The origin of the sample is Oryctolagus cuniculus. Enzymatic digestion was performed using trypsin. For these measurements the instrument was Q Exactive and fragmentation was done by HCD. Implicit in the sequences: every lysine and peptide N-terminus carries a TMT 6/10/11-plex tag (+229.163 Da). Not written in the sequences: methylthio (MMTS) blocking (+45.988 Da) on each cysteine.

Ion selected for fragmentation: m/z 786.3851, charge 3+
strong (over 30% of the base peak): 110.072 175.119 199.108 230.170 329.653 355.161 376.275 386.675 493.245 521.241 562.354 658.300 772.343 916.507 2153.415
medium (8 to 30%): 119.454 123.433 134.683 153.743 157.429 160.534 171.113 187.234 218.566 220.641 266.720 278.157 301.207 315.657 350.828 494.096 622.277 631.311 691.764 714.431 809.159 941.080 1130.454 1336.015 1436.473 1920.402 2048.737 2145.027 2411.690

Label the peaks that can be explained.
376.275 y1 +K, 562.354 y2 +W, 916.507 y5 +PEQ, 301.207 b1 +A, 521.241 b3 +CA, 658.300 b4 +H, 329.653 b4++, 772.343 b5 +N, 386.675 b5++, 622.277 b10++, 493.245 a3, 171.113 PT-CO internal, 199.108 PT internal, 355.161 PEQ internal, 110.072 imm(H), 230.170 intact tag

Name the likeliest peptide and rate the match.
ACAHNPTGTDPTPEQWK (very strong)

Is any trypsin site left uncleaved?
No, none.

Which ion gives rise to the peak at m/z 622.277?
m/z 622.277 is labelled b10++, which refers to the first 10 residues (ACAHNPTGTD), charge 2+.

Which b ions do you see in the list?
b1, b3, b4, b5 and b10.

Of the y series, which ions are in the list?
y1, y2 and y5.